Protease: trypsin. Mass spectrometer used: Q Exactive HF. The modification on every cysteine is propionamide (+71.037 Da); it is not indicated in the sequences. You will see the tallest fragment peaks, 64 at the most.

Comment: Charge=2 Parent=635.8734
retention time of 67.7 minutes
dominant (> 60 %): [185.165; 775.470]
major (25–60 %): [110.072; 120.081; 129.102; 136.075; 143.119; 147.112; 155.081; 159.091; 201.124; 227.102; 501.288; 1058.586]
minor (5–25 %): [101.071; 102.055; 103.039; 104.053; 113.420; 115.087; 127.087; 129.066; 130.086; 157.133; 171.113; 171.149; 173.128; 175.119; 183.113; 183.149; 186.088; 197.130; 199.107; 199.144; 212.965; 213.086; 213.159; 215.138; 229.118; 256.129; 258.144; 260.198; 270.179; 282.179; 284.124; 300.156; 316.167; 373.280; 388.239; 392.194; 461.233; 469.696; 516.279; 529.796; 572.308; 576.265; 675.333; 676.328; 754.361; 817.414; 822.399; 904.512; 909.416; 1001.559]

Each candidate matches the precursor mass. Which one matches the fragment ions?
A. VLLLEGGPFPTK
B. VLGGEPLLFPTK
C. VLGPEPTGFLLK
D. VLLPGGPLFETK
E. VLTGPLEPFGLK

C. Counting the matched b and y ions gives 4 for A, 7 for B, 12 for C, 4 for D and 5 for E.

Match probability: 99%
Peak assignments: 775.470 (y7) | 185.165 (a2) | 120.081 (Imm-F) | 1058.586 (y10) | 129.102 (y1-H2O) | 501.288 (y9++) | 147.112 (y1) | 284.124 (int GPE) | 213.159 (b2) | 130.086 (y1-NH3) | 904.512 (y8) | 102.055 (Imm-E) | 529.796 (y10++) | 260.198 (y2) | 270.179 (b3) | 1001.559 (y9) | 373.280 (y3) | 388.239 (y7++) | 516.279 (int PTGFL) | 256.129 (int PTG)
Probable co-eluting peptide: MPHQLFIGGTFVDAEGGK (3+, m/z 635.32): 461.233 (y5) | 576.265 (y6) | 675.333 (y7) | 822.399 (y8)